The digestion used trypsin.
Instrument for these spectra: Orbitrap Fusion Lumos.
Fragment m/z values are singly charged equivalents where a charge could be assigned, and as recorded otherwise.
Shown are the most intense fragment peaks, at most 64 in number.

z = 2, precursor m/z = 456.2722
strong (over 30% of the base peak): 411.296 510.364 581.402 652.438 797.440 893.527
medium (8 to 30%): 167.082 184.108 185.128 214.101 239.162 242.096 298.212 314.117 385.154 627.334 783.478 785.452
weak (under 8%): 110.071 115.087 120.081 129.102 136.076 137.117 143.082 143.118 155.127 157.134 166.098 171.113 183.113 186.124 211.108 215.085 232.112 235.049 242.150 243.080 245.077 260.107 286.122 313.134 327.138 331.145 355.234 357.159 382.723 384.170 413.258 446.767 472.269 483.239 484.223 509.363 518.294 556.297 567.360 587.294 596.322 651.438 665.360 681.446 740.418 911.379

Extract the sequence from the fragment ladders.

From precursor m/z 456.2722 and charge 2+, the neutral mass comes to 910.530 Da.

The y series goes from the C-terminus, and its starting value is water plus a proton (19.018):
y1 185.128: +166.110 = R(+10.01)
y2 298.212: +113.084 = L/I
y3 411.296: +113.084 = L/I
y4 510.364: +99.068 = V
y5 581.402: +71.038 = A
y6 652.438: +71.036 = A
y7 783.478: +131.040 = M
How far from the last y ion to MH+? 128.06 = Q

b ladder as read from the N-terminus, with a proton (1.007) as the base:
b2 260.107: +259.100 = a gap consistent with C(+57.02) + V, or M + Q
b3 331.145: +71.038 = A

The sequence assigned to this spectrum is QMAAVLLR[+10.0083], and its computed mass is 910.530 Da. Telling L from I takes more than these masses.

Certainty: 0.99
Fragment matches:
185.128: y1+
298.212: y2+
411.296: y3+
510.364: y4+
581.402: y5+
652.438: y6+
783.478: y7+
260.107: b2+
331.145: b3+
242.096: b2-H2O+
243.080: b2-NH3+
313.134: b3-H2O+
314.117: b3-NH3+
384.170: b4-H2O+
385.154: b4-NH3+
483.239: b5-H2O+
484.223: b5-NH3+
596.322: b6-H2O+
232.112: a2+
115.087: internal-AA-CO
143.082: internal-AA
143.118: internal-AV-CO
171.113: internal-AV
242.150: internal-AAV
355.234: internal-AAVL